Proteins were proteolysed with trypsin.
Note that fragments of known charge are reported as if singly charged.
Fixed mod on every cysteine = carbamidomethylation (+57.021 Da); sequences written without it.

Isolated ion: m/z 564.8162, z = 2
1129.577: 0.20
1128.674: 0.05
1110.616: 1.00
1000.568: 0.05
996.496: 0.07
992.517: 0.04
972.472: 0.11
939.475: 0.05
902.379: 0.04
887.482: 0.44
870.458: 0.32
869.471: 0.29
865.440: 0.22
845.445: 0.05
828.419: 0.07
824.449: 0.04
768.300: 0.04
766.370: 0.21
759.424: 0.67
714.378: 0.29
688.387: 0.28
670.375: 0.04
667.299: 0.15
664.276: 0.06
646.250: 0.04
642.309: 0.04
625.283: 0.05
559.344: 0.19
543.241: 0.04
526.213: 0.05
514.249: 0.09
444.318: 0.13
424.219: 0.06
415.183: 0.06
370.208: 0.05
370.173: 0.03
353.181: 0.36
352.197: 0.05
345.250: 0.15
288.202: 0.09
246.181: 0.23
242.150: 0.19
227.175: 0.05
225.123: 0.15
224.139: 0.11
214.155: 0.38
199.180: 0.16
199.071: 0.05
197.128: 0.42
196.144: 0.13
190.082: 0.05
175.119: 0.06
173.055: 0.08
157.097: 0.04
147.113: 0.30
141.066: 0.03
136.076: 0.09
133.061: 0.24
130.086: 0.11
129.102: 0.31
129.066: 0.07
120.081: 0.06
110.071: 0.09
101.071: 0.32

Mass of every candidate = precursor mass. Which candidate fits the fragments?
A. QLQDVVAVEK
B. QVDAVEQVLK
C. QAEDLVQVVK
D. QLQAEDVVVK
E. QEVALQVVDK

The answer is QLQAEDVVVK, option D.

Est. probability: 99%
Annotated peaks: 101.07 a1 | 129.10 y1-H2O | 130.09 y1-NH3 | 147.11 y1 | 214.16 a2 | 224.14 b2-H2O | 225.12 b2-NH3 | 242.15 b2 | 246.18 y2 | 345.25 y3 | 352.20 b3-H2O | 353.18 b3-NH3 | 370.21 b3 | 415.18 AEDV internal | 424.22 b4-NH3 | 444.32 y4 | 559.34 y5 | 667.30 b6-H2O | 670.38 y6-H2O | 688.39 y6 | 759.42 y7 | 766.37 b7-H2O | 865.44 b8-H2O | 869.47 y8-H2O | 870.46 y8-NH3 | 887.48 y8 | 1000.57 y9